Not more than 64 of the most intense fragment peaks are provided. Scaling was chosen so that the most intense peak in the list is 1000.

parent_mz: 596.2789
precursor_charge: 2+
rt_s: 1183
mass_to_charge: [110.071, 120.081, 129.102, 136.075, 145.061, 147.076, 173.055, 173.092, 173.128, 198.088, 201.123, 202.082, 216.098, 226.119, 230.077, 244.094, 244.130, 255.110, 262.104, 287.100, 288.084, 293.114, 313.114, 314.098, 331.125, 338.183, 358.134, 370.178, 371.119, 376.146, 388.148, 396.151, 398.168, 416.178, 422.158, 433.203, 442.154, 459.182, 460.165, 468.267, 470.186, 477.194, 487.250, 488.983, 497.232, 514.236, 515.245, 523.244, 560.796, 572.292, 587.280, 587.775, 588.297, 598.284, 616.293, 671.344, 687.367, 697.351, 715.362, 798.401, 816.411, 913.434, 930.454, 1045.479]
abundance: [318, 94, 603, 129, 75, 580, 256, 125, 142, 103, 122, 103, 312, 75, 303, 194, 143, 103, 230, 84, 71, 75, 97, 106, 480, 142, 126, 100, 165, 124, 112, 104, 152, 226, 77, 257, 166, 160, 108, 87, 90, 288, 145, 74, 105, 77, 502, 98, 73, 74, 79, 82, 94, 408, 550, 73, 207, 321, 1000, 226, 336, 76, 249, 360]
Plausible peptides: {"KDGDVTVTNDGA": "99%"}
Modifications: none
Formula: C47H78N14O22
Cleavages seen: 8 of 11
Protein match: T-complex protein 1 subunit epsilon (CCT5, P48643)
Protein's organism: Homo sapiens
Neutral mass: 1190.543 Da
Order taken from the database: K1-D2, G3-D4, G11-A12
Fragment annotation: 715.36 is b7 | 147.08 is y2 | 616.29 is b6 | 515.25 is b5 | 331.13 is internal TND | 598.28 is b6-18 | 1045.48 is b10 | 816.41 is b8 | 697.35 is b7-18 | 216.10 is internal TN | 230.08 is internal ND | 477.19 is y5 | 173.06 is internal DG | 930.45 is b9 | 262.10 is y3 | 798.40 is b8-18 | 416.18 is b4 | 687.37 is a7 | 244.09 is y3-18 | 459.18 is y5-18 | 398.17 is b4-18 | 487.25 is a5 | 244.13 is b2 | 173.13 is internal VT-28 | 358.13 is y4-18 | 376.15 is y4 | 201.12 is internal VT | 388.15 is internal TNDG | 460.17 is y5-17 | 497.23 is b5-18 | 198.09 is internal TN-18 | 202.08 is internal ND-28 | 523.24 is b10(2+) | 313.11 is internal TND-18 | 588.30 is a6 | 287.10 is internal NDG | 514.24 is b10-18(2+) | 913.43 is b9-17 | 145.06 is internal DG-28 | 226.12 is b2-18 | 288.08 is internal DGD

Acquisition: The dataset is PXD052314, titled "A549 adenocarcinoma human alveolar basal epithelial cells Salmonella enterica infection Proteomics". Species listed for the study: Escherichia coli and Homo sapiens. Sample conditions: strain: A549; material: cells. These peptides were analyzed without prior protease digestion. Mass spectrometer: Orbitrap Exploris 480. Fragmentation method: HCD.